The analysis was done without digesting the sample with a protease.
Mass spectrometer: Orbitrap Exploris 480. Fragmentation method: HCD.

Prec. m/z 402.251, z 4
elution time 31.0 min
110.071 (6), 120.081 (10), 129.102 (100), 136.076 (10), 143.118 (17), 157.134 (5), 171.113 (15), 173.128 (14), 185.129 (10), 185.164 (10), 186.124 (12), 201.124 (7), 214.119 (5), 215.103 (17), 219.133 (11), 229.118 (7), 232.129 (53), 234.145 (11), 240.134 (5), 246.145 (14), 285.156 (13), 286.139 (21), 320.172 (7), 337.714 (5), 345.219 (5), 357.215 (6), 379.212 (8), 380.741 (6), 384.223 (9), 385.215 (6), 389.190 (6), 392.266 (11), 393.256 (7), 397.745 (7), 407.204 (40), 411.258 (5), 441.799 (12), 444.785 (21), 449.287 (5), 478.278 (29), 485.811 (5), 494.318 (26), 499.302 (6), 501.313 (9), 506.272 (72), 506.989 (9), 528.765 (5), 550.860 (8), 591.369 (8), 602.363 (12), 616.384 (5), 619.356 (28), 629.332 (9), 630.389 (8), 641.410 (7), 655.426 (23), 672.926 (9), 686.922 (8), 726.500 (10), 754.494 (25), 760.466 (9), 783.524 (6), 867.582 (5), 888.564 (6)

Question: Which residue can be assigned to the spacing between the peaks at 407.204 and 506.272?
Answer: Gap 99.068: valine (V), residue mass 99.068.

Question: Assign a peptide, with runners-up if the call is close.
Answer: {"RYSVIVKSRGIIKS": "99%"}

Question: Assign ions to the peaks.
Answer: {"y2+ +KS": 234.15, "y7+": 760.47, "y7++": 380.74, "y8+ +K": 888.56, "y8++": 444.79, "y9++ +V": 494.32, "y10++ +I": 550.86, "b2+ +RY": 320.17, "b3+ +S": 407.20, "b4+ +V": 506.27, "b5+ +I": 619.36, "b11++": 630.39, "b12++ +I": 686.92, "y6-H2O+": 655.43, "y9-NH3++": 485.81, "b3-H2O+": 389.19, "a3+": 379.21, "a4+": 478.28, "precursor-H2O++++": 397.75, "imm. Y": 136.08}

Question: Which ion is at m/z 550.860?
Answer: The m/z 550.860 peak is y10++, meaning the last 10 residues (IVKSRGIIKS), charge 2+.

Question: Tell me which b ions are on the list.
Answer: b2, b3, b4, b5, b11 and b12.